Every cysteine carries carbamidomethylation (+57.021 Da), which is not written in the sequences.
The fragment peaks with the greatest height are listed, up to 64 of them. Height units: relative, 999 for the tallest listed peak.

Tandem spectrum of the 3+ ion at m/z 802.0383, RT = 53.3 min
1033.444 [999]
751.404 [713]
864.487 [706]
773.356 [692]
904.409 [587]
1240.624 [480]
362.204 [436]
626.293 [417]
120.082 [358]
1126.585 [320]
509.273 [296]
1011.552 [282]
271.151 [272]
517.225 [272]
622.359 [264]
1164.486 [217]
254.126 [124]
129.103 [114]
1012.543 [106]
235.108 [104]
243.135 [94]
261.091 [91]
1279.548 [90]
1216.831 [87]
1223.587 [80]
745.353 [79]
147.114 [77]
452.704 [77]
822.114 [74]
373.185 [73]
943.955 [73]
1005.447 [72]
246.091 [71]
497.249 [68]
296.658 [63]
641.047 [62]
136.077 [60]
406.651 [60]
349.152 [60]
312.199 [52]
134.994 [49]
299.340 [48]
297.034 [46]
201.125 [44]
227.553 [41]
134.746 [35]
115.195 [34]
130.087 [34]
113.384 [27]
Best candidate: NRPEEFMEMNN[+0.9840]FIELFSQK, 95%
Bonds covered: 15 of 18 | Protein match: Sorting nexin-7 (SNX7, Q9UNH6) | Location: 181-199 | Protein's organism: Homo sapiens | Neutral mass: 2403.093 Da | Stretches of unproven order: N1-R2, P3-E4, S17-Q18
Explained peaks:
1033.444 b8+
751.404 y6+
864.487 y7+
773.356 b6+
904.409 b7+
1240.624 y10+
362.204 y3+
626.293 b5+
120.082 imm. F
1126.585 y9+
509.273 y4+
1011.552 y8+
271.151 b2+
517.225 b8++
622.359 y5+
1164.486 b9+
254.126 b2-NH3+
129.103 y1-H2O+
235.108 FS internal
243.135 IE internal
261.091 ME internal
1223.587 y10-NH3+
147.114 y1+
452.704 b7++
1005.447 a8+
246.091 MN internal
497.249 b4+
136.077 b2++
130.087 y1-NH3+

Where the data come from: The sample derives from Homo sapiens. enzyme=trypsin. Precursors were fragmented using HCD.